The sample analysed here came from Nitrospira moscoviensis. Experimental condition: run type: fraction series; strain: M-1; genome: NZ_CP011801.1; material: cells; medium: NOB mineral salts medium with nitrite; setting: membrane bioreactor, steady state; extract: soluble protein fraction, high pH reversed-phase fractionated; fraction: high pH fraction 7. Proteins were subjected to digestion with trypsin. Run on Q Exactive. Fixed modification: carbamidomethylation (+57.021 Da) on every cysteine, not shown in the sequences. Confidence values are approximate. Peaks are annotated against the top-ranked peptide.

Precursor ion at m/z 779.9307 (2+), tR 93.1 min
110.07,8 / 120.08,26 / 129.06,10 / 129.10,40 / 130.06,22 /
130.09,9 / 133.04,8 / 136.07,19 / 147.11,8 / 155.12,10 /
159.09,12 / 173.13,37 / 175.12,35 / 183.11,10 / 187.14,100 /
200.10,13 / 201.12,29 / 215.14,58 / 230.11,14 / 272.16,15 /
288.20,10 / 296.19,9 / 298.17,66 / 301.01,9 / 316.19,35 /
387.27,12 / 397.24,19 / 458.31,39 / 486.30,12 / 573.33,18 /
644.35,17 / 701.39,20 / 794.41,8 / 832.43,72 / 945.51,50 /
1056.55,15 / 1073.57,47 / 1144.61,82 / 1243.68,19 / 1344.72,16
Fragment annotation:
* 175.12 = y1 +R
* 288.20 = y2 +I
* 387.27 = y3 +V
* 458.31 = y4 +A
* 573.33 = y5 +D
* 701.39 = y6 +Q
* 832.43 = y7 +M
* 945.51 = y8 +L
* 1073.57 = y9 +Q
* 1144.61 = y10 +A
* 1243.68 = y11 +V
* 1344.72 = y12 +T
* 215.14 = b2 +TL
* 316.19 = b3 +T
* 1056.55 = y9-17
* 298.17 = b3-18
* 397.24 = b4-18
* 187.14 = a2
* 173.13 = int. TV-28
* 183.11 = int. TV-18
* 200.10 = int. AQ
* 201.12 = int. TV
* 272.16 = int. TVA
Likeliest peptide: TLTVAQLMQDAVIR
ID confidence: 0.99
Other candidates: none
Molecular formula: C67H119N19O21S
Intensity explained: 77%
Bond coverage: 12 of 13